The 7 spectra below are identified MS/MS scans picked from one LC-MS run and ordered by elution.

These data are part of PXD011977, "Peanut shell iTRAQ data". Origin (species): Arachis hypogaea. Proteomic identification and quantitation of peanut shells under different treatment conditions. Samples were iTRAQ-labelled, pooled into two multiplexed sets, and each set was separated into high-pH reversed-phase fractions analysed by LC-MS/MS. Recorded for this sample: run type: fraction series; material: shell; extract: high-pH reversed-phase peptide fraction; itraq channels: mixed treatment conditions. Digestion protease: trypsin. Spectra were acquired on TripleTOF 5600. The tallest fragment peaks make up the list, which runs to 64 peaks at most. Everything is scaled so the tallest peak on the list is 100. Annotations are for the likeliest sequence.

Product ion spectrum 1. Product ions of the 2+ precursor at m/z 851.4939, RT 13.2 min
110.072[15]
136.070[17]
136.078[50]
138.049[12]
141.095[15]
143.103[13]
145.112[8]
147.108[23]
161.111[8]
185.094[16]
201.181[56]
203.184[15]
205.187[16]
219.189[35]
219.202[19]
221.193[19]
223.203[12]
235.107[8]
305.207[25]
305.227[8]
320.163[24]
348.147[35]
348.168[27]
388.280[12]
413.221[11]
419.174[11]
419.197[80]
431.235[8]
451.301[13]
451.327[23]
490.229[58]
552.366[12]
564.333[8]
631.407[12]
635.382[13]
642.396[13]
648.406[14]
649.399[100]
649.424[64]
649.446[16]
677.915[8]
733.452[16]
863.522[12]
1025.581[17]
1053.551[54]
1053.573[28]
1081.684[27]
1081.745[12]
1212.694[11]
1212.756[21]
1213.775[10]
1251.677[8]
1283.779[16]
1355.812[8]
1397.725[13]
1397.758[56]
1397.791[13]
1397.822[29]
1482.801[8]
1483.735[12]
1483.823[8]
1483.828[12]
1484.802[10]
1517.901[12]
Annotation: 136.08 = imm Y, 185.09 = b2, 320.16 = a3, 419.20 = b4, 451.33 = y1, 490.23 = b5, 552.37 = y2, 631.41 = y3-H2O, 635.38 = int AMK(+304.21), 642.40 = y6++, 649.42 = y3, 677.92 = y7++, 1025.58 = a7, 1053.57 = b7, 1212.76 = y5, 1251.68 = b9, 1283.78 = y6, 1517.90 = y8
Candidate: (+42.01)-AAYAAMK(+304.21)PTK(+304.21) [very strong, 99%]
Error: -0.7 ppm; Matched intensity: 35%; Observed mass: 1700.973 Da

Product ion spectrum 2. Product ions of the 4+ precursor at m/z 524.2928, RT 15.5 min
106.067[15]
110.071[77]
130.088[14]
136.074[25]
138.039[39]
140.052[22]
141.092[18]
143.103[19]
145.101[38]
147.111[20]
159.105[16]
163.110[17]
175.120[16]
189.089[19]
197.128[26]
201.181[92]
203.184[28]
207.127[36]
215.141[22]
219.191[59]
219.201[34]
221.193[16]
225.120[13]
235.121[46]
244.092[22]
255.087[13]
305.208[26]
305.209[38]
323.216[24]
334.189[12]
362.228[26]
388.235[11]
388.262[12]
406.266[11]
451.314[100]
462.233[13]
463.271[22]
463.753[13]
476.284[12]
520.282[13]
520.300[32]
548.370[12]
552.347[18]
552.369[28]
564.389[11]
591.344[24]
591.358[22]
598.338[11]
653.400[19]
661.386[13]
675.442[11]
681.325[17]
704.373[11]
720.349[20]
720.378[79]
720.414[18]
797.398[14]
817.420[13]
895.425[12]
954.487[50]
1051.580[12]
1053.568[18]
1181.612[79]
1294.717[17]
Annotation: 110.07 = imm H, 305.21 = cleaved tag, 406.27 = b1, 451.31 = y1, 520.30 = b2, 552.37 = y2, 591.34 = b3, 653.40 = y3, 720.38 = b4, 817.42 = b5, 954.49 = b6, 1053.57 = b7, 1181.61 = b8, 1294.72 = b9
Candidate: (+304.21)-TNAEPHVQLFTTK(+304.21) [very strong, 99%]
Error: -14.8 ppm; Matched intensity: 35%; Observed mass: 2093.142 Da

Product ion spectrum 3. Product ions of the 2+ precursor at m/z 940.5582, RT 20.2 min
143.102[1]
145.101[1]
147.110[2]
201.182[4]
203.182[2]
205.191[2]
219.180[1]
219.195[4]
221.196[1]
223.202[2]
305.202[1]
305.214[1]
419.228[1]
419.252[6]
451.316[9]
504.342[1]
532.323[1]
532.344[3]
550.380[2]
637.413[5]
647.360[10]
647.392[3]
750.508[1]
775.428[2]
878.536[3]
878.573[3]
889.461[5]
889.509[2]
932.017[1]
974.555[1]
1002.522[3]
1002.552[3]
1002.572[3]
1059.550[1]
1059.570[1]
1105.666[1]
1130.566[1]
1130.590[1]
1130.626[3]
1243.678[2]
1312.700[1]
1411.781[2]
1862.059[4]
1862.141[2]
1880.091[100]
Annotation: 419.25 = b1, 451.32 = y1, 504.34 = a2, 532.34 = b2, 550.38 = y2, 637.41 = y3, 647.36 = b3, 750.51 = y4, 775.43 = b4, 878.57 = y6, 889.46 = b5, 974.56 = a6, 1002.55 = b6, 1059.57 = b7, 1105.67 = y8, 1130.63 = b8, 1243.68 = b9, 1312.70 = b10-H2O, 1411.78 = b11-H2O, 1880.09 = parent
Candidate: (+304.21)-NLDQNIGALSVK(+304.21) [very strong, 99%]
Error: +1.6 ppm; Matched intensity: 77%; Observed mass: 1879.102 Da

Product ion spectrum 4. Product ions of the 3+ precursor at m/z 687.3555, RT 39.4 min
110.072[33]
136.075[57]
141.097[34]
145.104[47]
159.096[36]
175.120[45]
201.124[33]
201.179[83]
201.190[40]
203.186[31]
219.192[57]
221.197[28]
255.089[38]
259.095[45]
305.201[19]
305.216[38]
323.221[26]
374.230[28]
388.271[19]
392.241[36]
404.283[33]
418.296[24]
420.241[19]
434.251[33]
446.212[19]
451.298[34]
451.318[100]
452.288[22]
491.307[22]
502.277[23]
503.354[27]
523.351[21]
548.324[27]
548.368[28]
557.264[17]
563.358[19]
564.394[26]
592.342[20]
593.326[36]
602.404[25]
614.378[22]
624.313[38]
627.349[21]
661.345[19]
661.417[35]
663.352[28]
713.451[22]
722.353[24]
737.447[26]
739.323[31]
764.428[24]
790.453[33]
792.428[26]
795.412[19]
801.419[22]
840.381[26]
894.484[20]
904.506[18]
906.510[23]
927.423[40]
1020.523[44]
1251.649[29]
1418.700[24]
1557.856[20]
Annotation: 175.12 = y1, 305.22 = cleaved tag, 592.34 = b2, 624.31 = y5, 739.32 = y6, 764.43 = a4, 792.43 = b4, 840.38 = y7, 927.42 = y8, 1020.52 = b6, 1418.70 = b10-H2O
Candidate: (+304.21)-WTAELDLSTDTSNFR [strong, 90%]
Error: +13.7 ppm; Matched intensity: 18%; Observed mass: 2059.045 Da

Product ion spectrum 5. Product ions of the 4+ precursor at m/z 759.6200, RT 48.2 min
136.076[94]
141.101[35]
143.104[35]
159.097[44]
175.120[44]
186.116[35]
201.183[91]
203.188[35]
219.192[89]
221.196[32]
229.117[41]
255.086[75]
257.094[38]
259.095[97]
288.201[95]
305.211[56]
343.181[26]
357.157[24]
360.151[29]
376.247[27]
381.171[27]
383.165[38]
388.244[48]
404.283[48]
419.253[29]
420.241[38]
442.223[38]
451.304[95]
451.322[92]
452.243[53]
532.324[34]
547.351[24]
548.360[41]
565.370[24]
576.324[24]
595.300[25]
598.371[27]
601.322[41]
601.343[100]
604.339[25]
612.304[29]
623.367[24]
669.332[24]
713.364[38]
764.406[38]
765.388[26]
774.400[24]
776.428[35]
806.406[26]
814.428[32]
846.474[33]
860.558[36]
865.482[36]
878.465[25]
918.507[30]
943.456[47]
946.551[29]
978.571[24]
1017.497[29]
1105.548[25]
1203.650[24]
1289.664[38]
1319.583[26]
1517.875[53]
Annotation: 136.08 = imm Y, 175.12 = y1, 288.20 = y2, 305.21 = cleaved tag, 452.24 = b1, 601.32 = y5, 713.36 = b3, 764.41 = y6, 943.46 = b5, 1289.66 = y11, 1319.58 = b8
Candidate: (+304.21)-M(+15.99)FNTEFNDIAENPSLDLYPTDLR [strong, 90%]
Error: -0.9 ppm; Matched intensity: 21%; Observed mass: 3034.451 Da

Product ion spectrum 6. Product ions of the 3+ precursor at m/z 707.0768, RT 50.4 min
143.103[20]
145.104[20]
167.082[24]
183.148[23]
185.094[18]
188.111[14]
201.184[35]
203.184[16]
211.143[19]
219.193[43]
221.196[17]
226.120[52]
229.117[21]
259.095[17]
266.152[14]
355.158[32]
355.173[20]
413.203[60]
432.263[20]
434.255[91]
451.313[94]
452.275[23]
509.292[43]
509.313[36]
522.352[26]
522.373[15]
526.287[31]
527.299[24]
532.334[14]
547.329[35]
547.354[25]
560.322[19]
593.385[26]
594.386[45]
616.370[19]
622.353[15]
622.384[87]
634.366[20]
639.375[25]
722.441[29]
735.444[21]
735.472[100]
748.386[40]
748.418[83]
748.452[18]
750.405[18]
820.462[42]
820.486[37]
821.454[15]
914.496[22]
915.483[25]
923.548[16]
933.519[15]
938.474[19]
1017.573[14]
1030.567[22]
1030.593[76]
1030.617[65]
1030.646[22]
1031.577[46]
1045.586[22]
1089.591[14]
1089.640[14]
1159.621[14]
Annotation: 432.26 = y4, 452.28 = b1, 560.32 = y5, 594.39 = a3, 622.38 = b3, 735.47 = b4, 820.46 = y7, 1030.59 = y9, 1089.64 = b7
Candidate: (+304.21)-FGIIPQEPILFQGTVR [strong, 90%]
Error: -2.8 ppm; Matched intensity: 21%; Observed mass: 2118.209 Da

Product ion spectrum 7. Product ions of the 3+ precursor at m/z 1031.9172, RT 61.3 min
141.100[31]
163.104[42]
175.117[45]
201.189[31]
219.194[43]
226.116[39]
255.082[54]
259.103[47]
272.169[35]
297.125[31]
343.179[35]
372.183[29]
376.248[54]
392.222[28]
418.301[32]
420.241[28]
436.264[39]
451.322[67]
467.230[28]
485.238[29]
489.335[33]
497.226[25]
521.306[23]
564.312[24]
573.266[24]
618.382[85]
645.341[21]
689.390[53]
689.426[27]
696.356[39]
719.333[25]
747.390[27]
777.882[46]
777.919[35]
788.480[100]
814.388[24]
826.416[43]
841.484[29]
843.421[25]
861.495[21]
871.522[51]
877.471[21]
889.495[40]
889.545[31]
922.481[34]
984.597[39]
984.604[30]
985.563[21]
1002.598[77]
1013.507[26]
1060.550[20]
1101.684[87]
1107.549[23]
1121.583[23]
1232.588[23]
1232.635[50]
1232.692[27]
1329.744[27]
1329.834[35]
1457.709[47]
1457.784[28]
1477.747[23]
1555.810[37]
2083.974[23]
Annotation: 175.12 = y1, 372.18 = y3-NH3, 376.25 = b1, 489.34 = b2, 618.38 = b3, 689.43 = b4, 747.39 = y7, 788.48 = b5, 826.42 = y16++, 871.52 = b6-H2O, 889.55 = b6, 984.60 = b7-H2O, 1002.60 = b7, 1060.55 = y10-H2O, 1101.68 = b8, 1232.64 = y12
Candidate: (+304.21)-ALEAVTIVLDLPPPQPGSMLGLTSVDR [strong, 90%]
Error: +6.4 ppm; Matched intensity: 34%; Observed mass: 3092.730 Da